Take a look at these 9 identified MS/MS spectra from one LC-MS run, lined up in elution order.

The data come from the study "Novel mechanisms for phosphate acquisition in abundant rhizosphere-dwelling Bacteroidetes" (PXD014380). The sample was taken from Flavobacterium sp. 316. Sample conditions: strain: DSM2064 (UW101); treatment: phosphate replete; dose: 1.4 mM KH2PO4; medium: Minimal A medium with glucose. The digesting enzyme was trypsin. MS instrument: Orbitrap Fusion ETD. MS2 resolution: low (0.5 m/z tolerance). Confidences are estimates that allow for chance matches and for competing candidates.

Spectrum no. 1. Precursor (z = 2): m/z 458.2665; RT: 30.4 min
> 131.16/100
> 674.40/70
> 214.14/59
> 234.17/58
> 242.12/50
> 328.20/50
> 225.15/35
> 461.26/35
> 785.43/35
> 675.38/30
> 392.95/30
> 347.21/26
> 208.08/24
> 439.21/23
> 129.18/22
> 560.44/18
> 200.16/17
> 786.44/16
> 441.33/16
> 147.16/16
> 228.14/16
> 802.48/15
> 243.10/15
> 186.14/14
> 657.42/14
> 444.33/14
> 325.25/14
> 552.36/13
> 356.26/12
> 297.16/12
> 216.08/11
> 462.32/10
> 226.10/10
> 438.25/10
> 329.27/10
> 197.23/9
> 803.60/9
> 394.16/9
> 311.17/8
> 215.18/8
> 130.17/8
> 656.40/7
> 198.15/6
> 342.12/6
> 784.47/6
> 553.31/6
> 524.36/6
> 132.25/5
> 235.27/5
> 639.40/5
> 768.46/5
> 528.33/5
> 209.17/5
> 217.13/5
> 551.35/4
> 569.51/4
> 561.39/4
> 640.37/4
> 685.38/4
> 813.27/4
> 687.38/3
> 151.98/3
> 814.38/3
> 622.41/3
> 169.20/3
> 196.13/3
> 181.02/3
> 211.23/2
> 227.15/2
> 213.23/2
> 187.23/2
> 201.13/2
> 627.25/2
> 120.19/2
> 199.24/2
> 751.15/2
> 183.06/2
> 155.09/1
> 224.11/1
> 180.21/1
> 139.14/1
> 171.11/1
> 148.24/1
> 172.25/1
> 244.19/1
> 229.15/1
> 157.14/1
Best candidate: LQNVNISK (secure)
Share of listed intensity explained: 56%
Matched peaks: y1 = 147.16, y2 = 234.17, y3 = 347.21, y4 = 461.26, y5 = 560.44, y6 = 674.40, y7 = 802.48, b2 = 242.12, b3 = 356.26, y1-H2O = 129.18, y6-H2O = 656.40, y6-NH3 = 657.42, y7-H2O = 784.47, y7-NH3 = 785.43, b2-NH3 = 225.15, b4-NH3 = 438.25, b5-H2O = 551.35, b5-NH3 = 552.36, a2 = 214.14, a3 = 328.20, y4 M+1 = 462.32, b5-NH3 M+1 = 553.31, y5 M+1 = 561.39, y6 M+1 = 675.38, y7-NH3 M+1 = 786.44, y7 M+1 = 803.60

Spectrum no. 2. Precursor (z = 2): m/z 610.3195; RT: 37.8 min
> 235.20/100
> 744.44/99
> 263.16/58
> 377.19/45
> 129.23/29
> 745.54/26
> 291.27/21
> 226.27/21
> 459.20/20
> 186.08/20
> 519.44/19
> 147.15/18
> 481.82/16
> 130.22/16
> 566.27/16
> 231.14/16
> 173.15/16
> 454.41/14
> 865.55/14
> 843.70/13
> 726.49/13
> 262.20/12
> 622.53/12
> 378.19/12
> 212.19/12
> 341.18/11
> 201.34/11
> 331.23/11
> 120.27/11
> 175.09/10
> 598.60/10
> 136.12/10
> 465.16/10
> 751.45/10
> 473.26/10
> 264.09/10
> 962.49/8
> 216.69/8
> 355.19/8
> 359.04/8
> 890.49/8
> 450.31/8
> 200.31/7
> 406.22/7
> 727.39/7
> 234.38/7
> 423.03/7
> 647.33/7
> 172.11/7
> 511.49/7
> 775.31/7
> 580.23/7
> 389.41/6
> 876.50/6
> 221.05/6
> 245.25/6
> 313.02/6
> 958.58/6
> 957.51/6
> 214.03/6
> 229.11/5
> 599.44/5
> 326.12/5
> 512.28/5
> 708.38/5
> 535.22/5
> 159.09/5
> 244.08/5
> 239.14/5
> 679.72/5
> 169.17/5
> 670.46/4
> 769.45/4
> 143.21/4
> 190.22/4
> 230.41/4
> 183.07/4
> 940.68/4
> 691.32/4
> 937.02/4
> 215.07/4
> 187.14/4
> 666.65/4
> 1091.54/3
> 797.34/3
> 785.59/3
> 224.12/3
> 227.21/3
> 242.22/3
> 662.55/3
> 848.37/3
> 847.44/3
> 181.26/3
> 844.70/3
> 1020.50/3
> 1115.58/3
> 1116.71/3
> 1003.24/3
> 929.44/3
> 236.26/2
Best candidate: DFNVPKIDGSK (secure)
Share of listed intensity explained: 46%
Matched peaks: y1 = 147.15, y3 = 291.27, y4 = 406.22, y5 = 519.44, y6 = 647.33, y7 = 744.44, y9 = 957.51, b2 = 263.16, b3 = 377.19, b8 = 929.44, y1-H2O = 129.23, y7-H2O = 726.49, b4-NH3 = 459.20, a2 = 235.20, a9 = 958.58, immonium F = 120.27, b3 M+1 = 378.19, y7 M+1 = 745.54

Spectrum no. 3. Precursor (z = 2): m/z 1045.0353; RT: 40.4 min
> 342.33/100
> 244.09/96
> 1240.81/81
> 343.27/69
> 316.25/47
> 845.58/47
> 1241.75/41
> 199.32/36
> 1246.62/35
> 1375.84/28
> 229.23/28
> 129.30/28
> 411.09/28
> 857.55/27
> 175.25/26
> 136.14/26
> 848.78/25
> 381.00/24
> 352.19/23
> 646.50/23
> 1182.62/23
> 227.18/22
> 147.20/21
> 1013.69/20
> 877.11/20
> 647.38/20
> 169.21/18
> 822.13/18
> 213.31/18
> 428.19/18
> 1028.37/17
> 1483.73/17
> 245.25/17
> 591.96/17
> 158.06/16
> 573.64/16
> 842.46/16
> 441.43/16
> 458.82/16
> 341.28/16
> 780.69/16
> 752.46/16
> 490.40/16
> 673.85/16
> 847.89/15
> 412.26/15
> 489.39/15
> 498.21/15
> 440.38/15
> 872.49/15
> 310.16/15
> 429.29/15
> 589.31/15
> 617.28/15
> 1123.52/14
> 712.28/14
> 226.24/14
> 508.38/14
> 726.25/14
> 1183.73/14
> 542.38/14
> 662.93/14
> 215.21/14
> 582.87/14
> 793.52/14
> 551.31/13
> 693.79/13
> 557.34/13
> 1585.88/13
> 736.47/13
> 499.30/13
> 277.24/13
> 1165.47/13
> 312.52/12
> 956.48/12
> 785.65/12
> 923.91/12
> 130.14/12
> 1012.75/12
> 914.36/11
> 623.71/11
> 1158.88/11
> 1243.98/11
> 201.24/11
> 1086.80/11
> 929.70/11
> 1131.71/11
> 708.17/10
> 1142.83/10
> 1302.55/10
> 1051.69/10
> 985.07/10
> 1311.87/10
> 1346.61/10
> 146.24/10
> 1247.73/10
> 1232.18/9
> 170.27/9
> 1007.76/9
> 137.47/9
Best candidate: IIDVTGDEPVEMKGYVPAR (probable)
Share of listed intensity explained: 18%
Matched peaks: y1 = 175.25, y11 = 1246.62, y12 = 1375.84, b2 = 227.18, b3 = 342.33, b4 = 441.43, b5 = 542.38, y2-NH3 = 229.23, y10-H2O = 1131.71, a2 = 199.32, immonium Y = 136.14, y11 M+1 = 1247.73

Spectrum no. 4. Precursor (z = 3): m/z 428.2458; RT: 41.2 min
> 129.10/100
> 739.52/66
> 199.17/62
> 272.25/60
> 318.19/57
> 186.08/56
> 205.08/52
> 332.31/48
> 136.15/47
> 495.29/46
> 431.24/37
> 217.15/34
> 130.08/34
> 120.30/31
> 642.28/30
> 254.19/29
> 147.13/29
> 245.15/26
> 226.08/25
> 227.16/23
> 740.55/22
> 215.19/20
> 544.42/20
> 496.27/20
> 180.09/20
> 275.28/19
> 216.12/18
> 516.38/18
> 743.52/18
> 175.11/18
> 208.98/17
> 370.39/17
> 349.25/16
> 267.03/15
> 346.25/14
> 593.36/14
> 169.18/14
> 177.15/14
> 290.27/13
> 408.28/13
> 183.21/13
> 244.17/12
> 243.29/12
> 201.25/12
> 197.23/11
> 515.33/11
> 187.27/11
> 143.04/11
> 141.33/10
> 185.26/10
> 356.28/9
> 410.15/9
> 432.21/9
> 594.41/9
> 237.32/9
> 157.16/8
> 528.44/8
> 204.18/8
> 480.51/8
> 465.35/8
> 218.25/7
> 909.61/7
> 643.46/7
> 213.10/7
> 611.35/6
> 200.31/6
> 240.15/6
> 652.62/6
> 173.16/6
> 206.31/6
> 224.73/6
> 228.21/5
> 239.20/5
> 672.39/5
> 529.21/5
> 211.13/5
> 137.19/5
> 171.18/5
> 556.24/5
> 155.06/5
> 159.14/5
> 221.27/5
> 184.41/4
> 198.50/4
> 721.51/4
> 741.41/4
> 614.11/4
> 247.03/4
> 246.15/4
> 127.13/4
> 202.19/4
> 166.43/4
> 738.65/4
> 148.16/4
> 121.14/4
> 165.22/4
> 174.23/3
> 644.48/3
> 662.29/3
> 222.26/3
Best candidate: LIM[Oxidation]GLPFYGKK (secure)
Share of listed intensity explained: 37%
Matched peaks: y1 = 147.13, y2 = 275.28, y3 = 332.31, y4 = 495.29, y5 = 642.28, y6 = 739.52, y6 2+ = 370.39, y8 = 909.61, b4 = 431.24, b5 = 544.42, y1-H2O = 129.10, b3-H2O = 356.28, a2 = 199.17, a3 = 346.25, immonium Y = 136.15, b4 M+1 = 432.21, y4 M+1 = 496.27, y5 M+1 = 643.46, y6 M+1 = 740.55

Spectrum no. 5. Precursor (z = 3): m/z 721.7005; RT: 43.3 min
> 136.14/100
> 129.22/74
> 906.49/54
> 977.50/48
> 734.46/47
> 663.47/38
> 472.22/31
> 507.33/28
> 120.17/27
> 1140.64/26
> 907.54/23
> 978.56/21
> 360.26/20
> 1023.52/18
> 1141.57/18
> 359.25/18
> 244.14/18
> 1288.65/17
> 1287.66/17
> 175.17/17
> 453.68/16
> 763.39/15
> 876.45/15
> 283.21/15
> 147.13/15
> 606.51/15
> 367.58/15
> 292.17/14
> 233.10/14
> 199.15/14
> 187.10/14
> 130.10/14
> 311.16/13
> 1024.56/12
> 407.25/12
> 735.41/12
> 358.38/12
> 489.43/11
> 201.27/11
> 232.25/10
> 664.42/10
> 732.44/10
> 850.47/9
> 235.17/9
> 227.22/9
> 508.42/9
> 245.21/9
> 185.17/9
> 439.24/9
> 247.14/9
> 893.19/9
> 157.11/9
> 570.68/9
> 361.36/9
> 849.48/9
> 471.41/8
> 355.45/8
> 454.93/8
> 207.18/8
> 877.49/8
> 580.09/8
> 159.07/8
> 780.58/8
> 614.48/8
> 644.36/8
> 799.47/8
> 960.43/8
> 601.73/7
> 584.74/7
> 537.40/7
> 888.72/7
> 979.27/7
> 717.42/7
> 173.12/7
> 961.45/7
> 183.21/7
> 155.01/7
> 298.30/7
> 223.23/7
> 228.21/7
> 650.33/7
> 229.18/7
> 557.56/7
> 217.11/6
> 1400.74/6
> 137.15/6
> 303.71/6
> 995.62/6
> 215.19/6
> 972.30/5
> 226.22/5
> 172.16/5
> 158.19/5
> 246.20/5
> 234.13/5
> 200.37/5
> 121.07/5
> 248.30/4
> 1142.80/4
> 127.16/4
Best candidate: YKNEDLIFYAGDAGVFKGR (secure)
Share of listed intensity explained: 53%
Matched peaks: y1 = 175.17, y2 = 232.25, y3 = 360.26, y4 = 507.33, y5 = 606.51, y5 2+ = 303.71, y6 = 663.47, y7 = 734.46, y8 = 849.48, y9 = 906.49, y9 2+ = 453.68, y10 = 977.50, y10 2+ = 489.43, y11 = 1140.64, y11 2+ = 570.68, y12 = 1287.66, y12 2+ = 644.36, y13 = 1400.74, b2 = 292.17, b5 = 650.33, b6 = 763.39, b7 = 876.45, b8 = 1023.52, y1-H2O = 157.11, y2-NH3 = 215.19, y7-NH3 = 717.42, immonium F = 120.17, immonium Y = 136.14, y4 M+1 = 508.42, y6 M+1 = 664.42, b7 M+1 = 877.49, y9 M+1 = 907.54, y10 M+1 = 978.56, b8 M+1 = 1024.56, y11 M+1 = 1141.57, y12 M+1 = 1288.65

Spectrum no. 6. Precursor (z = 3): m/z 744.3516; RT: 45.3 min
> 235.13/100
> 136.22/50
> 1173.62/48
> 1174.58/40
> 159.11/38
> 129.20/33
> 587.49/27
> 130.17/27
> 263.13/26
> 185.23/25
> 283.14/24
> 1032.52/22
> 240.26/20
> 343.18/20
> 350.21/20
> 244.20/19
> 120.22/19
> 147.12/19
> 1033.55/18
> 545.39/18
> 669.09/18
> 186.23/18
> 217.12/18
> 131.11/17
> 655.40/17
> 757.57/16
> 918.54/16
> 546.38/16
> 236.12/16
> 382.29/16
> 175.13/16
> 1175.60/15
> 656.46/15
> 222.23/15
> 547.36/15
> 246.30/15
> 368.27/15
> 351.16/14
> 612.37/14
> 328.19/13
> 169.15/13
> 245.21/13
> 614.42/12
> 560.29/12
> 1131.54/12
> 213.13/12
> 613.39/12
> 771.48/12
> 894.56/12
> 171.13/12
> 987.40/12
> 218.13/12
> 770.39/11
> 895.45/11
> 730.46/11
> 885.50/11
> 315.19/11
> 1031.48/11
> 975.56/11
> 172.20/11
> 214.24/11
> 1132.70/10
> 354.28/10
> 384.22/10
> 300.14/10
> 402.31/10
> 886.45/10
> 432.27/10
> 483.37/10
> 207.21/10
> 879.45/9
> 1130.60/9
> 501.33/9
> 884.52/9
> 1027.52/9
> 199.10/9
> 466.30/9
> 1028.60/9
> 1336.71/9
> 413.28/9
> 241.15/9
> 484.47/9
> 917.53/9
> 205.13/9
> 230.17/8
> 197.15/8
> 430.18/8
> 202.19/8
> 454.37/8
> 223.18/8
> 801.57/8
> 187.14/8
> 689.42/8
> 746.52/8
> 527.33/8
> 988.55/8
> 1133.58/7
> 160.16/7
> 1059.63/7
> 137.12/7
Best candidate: DFTGNSSWYPTTQADKWVK (secure)
Share of listed intensity explained: 32%
Matched peaks: y1 = 147.12, y2 = 246.30, y3 = 432.27, y4 = 560.29, y6 = 746.52, y8 = 975.56, y10 = 1173.62, y10 2+ = 587.49, y11 = 1336.71, y11 2+ = 669.09, b2 = 263.13, y1-H2O = 129.20, y9-NH3 = 1059.63, a2 = 235.13, immonium F = 120.22, immonium Y = 136.22, immonium W = 159.11, y10 M+1 = 1174.58

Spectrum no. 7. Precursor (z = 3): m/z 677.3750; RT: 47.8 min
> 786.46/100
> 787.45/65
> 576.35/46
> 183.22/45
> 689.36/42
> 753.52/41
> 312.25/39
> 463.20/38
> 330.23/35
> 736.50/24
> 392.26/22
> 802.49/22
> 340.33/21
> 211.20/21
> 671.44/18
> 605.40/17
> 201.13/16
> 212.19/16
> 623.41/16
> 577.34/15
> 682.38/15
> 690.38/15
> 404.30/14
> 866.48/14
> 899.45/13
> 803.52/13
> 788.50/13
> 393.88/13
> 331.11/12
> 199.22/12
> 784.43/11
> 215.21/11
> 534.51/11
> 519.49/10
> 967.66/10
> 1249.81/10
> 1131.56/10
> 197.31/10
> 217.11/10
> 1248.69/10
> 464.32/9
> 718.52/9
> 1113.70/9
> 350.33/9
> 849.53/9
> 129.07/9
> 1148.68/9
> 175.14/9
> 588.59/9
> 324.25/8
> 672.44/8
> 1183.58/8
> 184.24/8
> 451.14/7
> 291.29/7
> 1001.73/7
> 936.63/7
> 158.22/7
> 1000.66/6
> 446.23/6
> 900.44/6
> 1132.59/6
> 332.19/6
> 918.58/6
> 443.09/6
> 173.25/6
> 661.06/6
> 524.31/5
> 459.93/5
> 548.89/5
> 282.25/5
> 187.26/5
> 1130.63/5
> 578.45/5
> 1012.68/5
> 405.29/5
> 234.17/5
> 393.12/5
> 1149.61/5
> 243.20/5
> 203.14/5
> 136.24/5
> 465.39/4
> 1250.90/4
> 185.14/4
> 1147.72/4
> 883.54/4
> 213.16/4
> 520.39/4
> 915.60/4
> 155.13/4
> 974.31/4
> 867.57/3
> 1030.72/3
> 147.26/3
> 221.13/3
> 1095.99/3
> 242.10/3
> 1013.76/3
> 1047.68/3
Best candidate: LSEIPNKTFTLPLIAGC[Carbamidomethyl]R (secure)
Share of listed intensity explained: 50%
Matched peaks: y1 = 175.14, y3 = 392.26, y4 = 463.20, y5 = 576.35, y6 = 689.36, y7 = 786.46, y7 2+ = 393.88, y8 = 899.45, y9 = 1000.66, y10 = 1147.72, y11 = 1248.69, y16 2+ = 915.60, b2 = 201.13, b3 = 330.23, b8 = 883.54, b9 = 1030.72, b10 = 1131.56, b14 2+ = 784.43, y4-NH3 = 446.23, y10-NH3 = 1130.63, b2-H2O = 183.22, b3-H2O = 312.25, b8-NH3 = 866.48, y3 M+1 = 393.12, y4 M+1 = 464.32, y5 M+1 = 577.34, y6 M+1 = 690.38, y7 M+1 = 787.45, b8-NH3 M+1 = 867.57, y8 M+1 = 900.44, b10 M+1 = 1132.59

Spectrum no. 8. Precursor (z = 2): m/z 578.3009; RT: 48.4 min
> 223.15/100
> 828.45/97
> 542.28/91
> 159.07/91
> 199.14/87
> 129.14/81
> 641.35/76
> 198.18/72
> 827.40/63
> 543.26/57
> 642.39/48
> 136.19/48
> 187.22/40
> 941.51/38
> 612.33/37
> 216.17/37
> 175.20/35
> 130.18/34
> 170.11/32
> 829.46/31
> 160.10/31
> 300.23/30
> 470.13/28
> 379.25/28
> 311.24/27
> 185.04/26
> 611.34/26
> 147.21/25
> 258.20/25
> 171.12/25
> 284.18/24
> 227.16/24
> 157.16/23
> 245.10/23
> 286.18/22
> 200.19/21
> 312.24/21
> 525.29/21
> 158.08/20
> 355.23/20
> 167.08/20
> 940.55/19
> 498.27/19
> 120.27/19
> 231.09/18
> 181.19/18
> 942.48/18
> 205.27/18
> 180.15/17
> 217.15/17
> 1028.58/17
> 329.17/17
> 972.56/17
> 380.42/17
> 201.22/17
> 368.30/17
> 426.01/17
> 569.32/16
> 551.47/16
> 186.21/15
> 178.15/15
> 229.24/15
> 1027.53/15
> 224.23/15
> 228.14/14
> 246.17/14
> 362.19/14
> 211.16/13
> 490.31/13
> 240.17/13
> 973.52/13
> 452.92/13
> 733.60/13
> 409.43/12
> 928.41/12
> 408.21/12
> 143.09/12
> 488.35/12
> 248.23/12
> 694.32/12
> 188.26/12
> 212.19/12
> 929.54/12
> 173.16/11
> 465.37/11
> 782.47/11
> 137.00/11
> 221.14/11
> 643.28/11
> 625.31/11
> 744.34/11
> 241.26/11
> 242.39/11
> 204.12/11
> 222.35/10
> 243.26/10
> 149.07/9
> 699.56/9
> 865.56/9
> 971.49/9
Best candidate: QSIWVYGFR (secure)
Share of listed intensity explained: 32%
Matched peaks: y1 = 175.20, y3 = 379.25, y4 = 542.28, y5 = 641.35, y6 = 827.40, y7 = 940.55, y8 = 1027.53, b2 = 216.17, b3 = 329.17, y1-H2O = 157.16, y3-NH3 = 362.19, y4-NH3 = 525.29, b2-H2O = 198.18, b2-NH3 = 199.14, b3-H2O = 311.24, b4-NH3 = 498.27, p-H2O 2+ = 569.32, immonium Y = 136.19, immonium W = 159.07

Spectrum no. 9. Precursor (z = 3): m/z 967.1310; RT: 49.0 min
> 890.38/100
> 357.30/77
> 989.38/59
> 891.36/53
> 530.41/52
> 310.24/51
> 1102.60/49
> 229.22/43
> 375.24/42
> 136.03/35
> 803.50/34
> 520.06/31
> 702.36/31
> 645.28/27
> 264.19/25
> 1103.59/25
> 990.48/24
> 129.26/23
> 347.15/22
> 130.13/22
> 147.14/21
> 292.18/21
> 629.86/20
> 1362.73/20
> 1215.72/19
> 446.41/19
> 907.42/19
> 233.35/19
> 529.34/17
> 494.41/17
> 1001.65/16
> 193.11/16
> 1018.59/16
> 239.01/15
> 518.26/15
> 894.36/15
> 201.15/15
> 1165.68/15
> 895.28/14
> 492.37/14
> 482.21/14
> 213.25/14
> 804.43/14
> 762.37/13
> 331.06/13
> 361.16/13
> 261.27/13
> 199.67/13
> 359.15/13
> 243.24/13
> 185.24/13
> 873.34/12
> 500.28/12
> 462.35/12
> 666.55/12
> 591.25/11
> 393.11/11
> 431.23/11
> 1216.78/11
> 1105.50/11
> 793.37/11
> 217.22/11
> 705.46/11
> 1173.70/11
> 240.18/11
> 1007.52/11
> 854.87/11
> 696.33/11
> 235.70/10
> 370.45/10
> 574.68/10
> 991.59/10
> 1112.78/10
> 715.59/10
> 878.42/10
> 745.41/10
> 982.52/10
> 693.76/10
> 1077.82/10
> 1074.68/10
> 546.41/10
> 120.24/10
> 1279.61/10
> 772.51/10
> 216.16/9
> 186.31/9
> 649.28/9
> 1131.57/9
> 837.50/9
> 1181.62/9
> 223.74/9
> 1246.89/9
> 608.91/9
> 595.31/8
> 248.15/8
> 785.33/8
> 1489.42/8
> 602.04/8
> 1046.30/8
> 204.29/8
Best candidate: VEQYPYNATTNQQFILVSTGDGYYK (secure)
Share of listed intensity explained: 48%
Matched peaks: y1 = 147.14, y2 = 310.24, y4 = 530.41, y5 = 645.28, y6 = 702.36, y7 = 803.50, y8 = 890.38, y9 = 989.38, y10 = 1102.60, y11 = 1215.72, y12 = 1362.73, b2 = 229.22, b3 = 357.30, b4 = 520.06, b7 = 894.36, b12 2+ = 705.46, y2-H2O = 292.18, b6-H2O = 762.37, a2 = 201.15, immonium F = 120.24, immonium Y = 136.03, y7 M+1 = 804.43, y8 M+1 = 891.36, y9 M+1 = 990.48, y10 M+1 = 1103.59, y11 M+1 = 1216.78